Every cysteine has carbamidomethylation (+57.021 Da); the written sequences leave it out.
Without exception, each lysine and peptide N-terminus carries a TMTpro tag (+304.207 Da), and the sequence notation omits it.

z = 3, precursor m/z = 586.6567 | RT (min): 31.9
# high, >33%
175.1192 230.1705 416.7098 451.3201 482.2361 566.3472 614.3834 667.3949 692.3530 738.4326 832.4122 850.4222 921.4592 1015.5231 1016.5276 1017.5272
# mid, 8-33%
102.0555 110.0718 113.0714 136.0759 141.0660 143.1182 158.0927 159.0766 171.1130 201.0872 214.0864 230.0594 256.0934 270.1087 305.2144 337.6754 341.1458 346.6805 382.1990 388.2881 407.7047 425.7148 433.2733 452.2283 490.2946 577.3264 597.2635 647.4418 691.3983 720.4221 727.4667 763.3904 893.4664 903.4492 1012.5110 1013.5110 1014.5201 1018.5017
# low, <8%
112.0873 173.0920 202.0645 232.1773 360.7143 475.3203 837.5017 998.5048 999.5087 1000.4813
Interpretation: QGSDASAVATDK
Confidence in the match: firm, 99%
Modified residues: only the fixed ones
Formula: C61[13C]14H126N16[15N]4O27
Theoretical neutral mass: 1756.9452 Da
Error: +1.7 ppm
Bonds covered: 11 of 11
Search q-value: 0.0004
Peak annotations:
- 141.07: int AS-H2O
- 143.12: int AV-CO
- 159.08: int AS
- 171.11: int AV
- 173.09: int AT
- 305.21: whole tag
- 360.71: y4-H2O++
- 433.27: b1
- 451.32: y1
- 490.29: b2
- 566.35: y2
- 577.33: b3
- 667.39: y3
- 692.35: b4
- 720.42: y4-H2O
- 738.43: y4
- 763.39: b5
- 832.41: b6-H2O
- 837.50: y5
- 850.42: b6
- 893.47: a7
- 903.45: b7-H2O
- 921.46: b7

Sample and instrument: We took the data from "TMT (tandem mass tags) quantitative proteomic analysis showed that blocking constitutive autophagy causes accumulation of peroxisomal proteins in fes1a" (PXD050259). The sample was sourced from Arabidopsis thaliana. Experimental condition: material: seedlings; medium: MS solid medium. Digested with trypsin. For these measurements the instrument was Q Exactive HF and fragmentation was done by HCD.